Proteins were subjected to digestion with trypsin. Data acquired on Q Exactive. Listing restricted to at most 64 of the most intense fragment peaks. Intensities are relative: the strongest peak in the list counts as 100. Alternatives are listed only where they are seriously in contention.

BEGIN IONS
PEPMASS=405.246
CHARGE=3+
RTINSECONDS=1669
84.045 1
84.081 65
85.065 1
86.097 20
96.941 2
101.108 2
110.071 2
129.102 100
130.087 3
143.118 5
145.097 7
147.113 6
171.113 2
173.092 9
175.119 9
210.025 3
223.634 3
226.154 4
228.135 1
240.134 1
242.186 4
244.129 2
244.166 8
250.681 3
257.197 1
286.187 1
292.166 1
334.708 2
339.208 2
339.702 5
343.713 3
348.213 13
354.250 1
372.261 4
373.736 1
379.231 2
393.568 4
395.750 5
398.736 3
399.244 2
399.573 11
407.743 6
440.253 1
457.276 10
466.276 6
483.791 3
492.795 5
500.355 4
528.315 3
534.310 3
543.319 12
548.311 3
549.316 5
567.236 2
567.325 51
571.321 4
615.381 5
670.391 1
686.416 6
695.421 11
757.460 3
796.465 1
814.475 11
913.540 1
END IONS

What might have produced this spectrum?
1. KTAVGAADKKPK, 0.99

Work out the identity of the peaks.
84.081 [Imm-K-NH3] | 101.108 [a1] | 129.102 [y1-H2O] | 130.087 [y1-NH3] | 147.113 [y1] | 226.154 [y2-H2O] | 228.135 [internal-AVG] | 244.166 [y2] | 250.681 [y4²⁺] | 334.708 [y6-H2O²⁺] | 343.713 [y6²⁺] | 354.250 [y3-H2O] | 372.261 [y3] | 379.231 [y7²⁺] | 398.736 [y8-H2O²⁺] | 399.244 [precursor-H2O³⁺] | 399.573 [precursor-NH3³⁺] | 407.743 [y8²⁺] | 440.253 [b5-NH3] | 457.276 [b5] | 483.791 [y10-H2O²⁺] | 492.795 [y10²⁺] | 500.355 [y4] | 528.315 [b6] | 534.310 [b11²⁺] | 543.319 [y11²⁺] | 615.381 [y5] | 686.416 [y6] | 757.460 [y7] | 796.465 [y8-H2O] | 814.475 [y8] | 913.540 [y9]